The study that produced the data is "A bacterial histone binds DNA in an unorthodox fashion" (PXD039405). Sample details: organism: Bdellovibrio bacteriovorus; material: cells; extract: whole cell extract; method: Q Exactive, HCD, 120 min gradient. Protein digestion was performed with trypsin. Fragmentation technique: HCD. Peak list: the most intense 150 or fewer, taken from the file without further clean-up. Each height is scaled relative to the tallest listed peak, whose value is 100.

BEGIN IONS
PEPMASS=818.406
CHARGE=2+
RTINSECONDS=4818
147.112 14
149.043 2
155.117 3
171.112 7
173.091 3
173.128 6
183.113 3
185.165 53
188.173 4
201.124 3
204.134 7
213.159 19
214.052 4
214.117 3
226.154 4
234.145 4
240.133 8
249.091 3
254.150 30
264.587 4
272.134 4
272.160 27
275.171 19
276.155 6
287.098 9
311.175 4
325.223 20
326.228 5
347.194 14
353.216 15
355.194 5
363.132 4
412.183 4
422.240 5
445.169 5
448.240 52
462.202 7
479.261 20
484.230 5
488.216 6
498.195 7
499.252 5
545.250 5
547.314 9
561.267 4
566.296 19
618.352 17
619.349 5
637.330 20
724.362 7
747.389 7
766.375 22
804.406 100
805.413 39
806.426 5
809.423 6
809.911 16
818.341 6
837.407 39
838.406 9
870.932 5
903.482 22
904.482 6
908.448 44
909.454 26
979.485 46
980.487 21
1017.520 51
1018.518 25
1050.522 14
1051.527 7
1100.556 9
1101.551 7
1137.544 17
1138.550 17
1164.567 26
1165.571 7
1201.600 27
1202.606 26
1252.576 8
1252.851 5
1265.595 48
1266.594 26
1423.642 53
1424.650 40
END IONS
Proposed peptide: IVGGGDSAAAAEASGFAGK, confident
Modified residues: none
Chemical formula: C69H110N20O26
Calculated mass: 1634.7900 Da
Explained intensity: 41%
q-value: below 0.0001
From protein: Phosphoglycerate kinase (pgk, P62410)
Protein's organism: Bdellovibrio bacteriovorus
Ion assignments:
- y1 +K, 147.112
- y2 +G, 204.134
- y3 +A, 275.171
- y4 +F, 422.240
- y5 +G, 479.261
- y6 +S, 566.296
- y7 +A, 637.330
- y8 +E, 766.375
- y9 +A, 837.407
- y10 +A, 908.448
- y11 +A, 979.485
- y12 +A, 1050.522
- y13 +S, 1137.544
- y14 +D, 1252.576
- y17 +GGG, 1423.642
- b2 +IV, 213.159
- b6, 499.252
- a2, 185.165
- int(VGG), 214.117
- int(GGGD), 287.098
- y9 iso1, 838.406
- y10 iso1, 909.454
- y11 iso1, 980.487
- y12 iso1, 1051.527
- y13 iso1, 1138.550
- y17 iso1, 1424.650